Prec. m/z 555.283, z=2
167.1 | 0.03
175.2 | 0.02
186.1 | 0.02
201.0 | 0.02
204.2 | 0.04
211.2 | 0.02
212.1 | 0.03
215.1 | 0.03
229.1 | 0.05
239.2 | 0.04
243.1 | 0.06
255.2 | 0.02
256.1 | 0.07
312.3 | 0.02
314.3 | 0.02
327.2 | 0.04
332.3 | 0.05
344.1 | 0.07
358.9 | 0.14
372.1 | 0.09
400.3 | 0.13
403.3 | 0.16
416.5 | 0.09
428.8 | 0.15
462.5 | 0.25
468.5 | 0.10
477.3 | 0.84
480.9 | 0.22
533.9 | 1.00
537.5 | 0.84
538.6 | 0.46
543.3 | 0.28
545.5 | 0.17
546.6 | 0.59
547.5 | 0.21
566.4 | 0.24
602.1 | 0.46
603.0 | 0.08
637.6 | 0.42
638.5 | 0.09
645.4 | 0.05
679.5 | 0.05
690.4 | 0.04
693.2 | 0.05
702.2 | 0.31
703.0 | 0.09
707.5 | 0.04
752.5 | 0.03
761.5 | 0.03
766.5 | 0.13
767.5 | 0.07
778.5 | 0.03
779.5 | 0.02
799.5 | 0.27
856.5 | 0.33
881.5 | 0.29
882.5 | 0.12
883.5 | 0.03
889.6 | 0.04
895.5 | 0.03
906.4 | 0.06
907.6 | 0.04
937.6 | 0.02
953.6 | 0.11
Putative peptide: (carb)-GKDSLYAQGK [65%] or GK(carb)DSLYAQGK [20%]
Localization is not certain.
Fragment matches (first sequence):
- y2, 204.2
- b2-18, 211.2
- b2-17, 212.1
- b2, 229.1
- y3-18, 314.3
- b3-17, 327.2
- y3, 332.3
- b3, 344.1
- y4, 403.3
- precursor-18(2+), 546.6
- y5, 566.4
- b6-17, 690.4
- b6, 707.5
- b7-17, 761.5
- y7, 766.5
- y7 iso1, 767.5
- b7, 778.5
- b7 iso1, 779.5
- y8, 881.5
- y8 iso1, 882.5
- b8-17, 889.6
- b8, 906.4
- b8 iso1, 907.6

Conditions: Species in the dataset: Homo sapiens and Mus musculus. Recorded for this sample: method: CID, ion trap MS/MS peak list (MaxQuant). Proteins were cut into peptides with trypsin. Low-resolution MS/MS; allow 0.5 m/z on fragment masses.